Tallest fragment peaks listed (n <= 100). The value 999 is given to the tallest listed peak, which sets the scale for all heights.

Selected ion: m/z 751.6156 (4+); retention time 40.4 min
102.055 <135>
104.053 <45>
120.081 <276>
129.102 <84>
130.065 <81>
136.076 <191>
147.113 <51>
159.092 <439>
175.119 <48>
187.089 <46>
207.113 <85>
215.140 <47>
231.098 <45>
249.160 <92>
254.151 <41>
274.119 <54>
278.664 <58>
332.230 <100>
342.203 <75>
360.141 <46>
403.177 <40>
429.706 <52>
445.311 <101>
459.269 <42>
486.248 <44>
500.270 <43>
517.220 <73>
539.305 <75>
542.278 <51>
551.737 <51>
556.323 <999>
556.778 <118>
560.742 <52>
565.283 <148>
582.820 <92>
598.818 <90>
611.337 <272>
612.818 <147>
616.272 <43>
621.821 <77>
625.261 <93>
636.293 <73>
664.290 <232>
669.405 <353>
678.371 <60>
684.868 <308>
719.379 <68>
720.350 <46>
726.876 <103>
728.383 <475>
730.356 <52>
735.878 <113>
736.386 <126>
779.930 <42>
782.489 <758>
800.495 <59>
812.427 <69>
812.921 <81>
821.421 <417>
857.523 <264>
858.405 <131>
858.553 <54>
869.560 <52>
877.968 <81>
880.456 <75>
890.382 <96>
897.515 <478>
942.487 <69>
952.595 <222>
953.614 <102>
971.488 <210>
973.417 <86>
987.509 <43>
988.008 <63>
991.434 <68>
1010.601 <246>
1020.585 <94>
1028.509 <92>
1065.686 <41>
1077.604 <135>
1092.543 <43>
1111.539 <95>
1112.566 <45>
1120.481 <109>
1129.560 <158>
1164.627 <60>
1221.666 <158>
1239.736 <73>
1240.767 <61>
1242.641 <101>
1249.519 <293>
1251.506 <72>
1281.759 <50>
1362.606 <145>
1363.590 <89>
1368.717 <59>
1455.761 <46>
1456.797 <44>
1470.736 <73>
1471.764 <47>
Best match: YICHFPETEEIWSFGSGYGGNALLGKK
Reliability: 99%
Modified residues: none
Intensity explained: 46%
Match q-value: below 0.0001
Protein: Phosphoenolpyruvate carboxykinase [GTP] (pckG, B2URF0)
Position in protein: 204-230
Measured neutral mass: 3002.433 Da
Peak labels: Imm-E = 102.055, Imm-F = 120.081, y1-18 = 129.102, Imm-Y = 136.076, y1 = 147.113, Imm-W = 159.092, internal ET = 231.098, a2 = 249.160, internal WS = 274.119, y3 = 332.230, internal ETE = 360.141, y4 = 445.311, b4 = 517.220, y11(2+) = 539.305, b9-18(2+) = 551.737, b9(2+) = 560.742, y12(2+) = 582.820, y13(2+) = 611.337, b10(2+) = 625.261, a5 = 636.293, b5 = 664.290, y14(2+) = 684.868, y15-18(2+) = 719.379, y15(2+) = 728.383, y8 = 800.495, y16-18(2+) = 812.427, y16-18(2+) isotope = 812.921, y16(2+) = 821.421, y9 = 857.523, y17(2+) = 877.968, b7 = 890.382, y18(2+) = 942.487, b8-18 = 973.417, b8 = 991.434, y10 = 1020.585, y11 = 1077.604, b9 = 1120.481, y12 = 1164.627, y13 = 1221.666, b10 = 1249.519, b11 = 1362.606, y14 = 1368.717, y15 = 1455.761
Probably co-isolated: ATTDRANQIGTLLDILPGQVR/3 at m/z 751.42, with y1 = 175.119, y4 = 459.269, y5 = 556.323, y6 = 669.405, y7 = 782.489, b8 = 858.405, y8 = 897.515, b9 = 971.488, y9 = 1010.601, b10 = 1028.509, b11 = 1129.560, b12 = 1242.641, y12 = 1281.759

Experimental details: Sample species: Akkermansia muciniphila ATCC BAA-835. The sample: strain: MucT (ATCC BAA-835); material: cells; medium: basal medium; treatment: vehicle control; time: 12 h. Peptides were produced with trypsin as the protease. The mass spectrometer used was Orbitrap Exploris 480, with HCD as the fragmentation method.